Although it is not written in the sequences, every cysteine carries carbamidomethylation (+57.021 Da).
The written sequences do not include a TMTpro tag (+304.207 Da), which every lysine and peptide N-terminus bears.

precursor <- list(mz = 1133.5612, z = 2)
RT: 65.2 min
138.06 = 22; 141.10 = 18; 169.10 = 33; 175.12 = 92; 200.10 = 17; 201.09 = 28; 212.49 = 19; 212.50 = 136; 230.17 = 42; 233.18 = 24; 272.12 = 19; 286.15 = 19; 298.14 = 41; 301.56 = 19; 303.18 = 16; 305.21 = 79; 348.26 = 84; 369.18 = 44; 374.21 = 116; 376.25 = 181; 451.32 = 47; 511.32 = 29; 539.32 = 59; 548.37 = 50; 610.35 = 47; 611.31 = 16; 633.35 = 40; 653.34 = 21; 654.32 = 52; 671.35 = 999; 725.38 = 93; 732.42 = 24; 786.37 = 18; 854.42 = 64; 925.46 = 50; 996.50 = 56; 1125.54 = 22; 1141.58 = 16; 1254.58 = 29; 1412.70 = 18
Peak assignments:
| m/z | ion |
|---|---|
| 141.10 | int(PA-CO) |
| 169.10 | int(PA) |
| 175.12 | y1 |
| 200.10 | int(AQ) |
| 201.09 | int(EA) |
| 272.12 | int(EAA) |
| 286.15 | y2-NH3 |
| 298.14 | int(PAE) |
| 303.18 | y2 |
| 305.21 | intact tag |
| 348.26 | a1 |
| 369.18 | int(PAEA) |
| 374.21 | y3 |
| 376.25 | b1 |
| 511.32 | a2 |
| 539.32 | b2 |
| 610.35 | b3 |
| 653.34 | y6-H2O |
| 654.32 | y6-NH3 |
| 671.35 | y6 |
| 725.38 | b4 |
| 786.37 | y7 |
| 854.42 | b5 |
| 925.46 | b6 |
| 996.50 | b7 |
| 1125.54 | b8 |
| 1141.58 | y10 |
| 1254.58 | b9 |
| 1412.70 | y13 |
Candidate: AYADEAAEELLDPAEAQR [0.99]
PTMs: only the fixed ones; Theoretical neutral mass: 2265.1086 Da; Precursor error: -0.3 ppm; Explained intensity: 84%; Backbone bonds with an ion: 14 of 17; Neutral mass: 2265.108 Da

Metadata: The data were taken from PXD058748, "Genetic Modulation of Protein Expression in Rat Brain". The material is from Rattus norvegicus. Recorded for this sample: material: whole brain. The peptides come from proteins digested with trypsin. The spectra come from Orbitrap Fusion, and fragmentation was by HCD.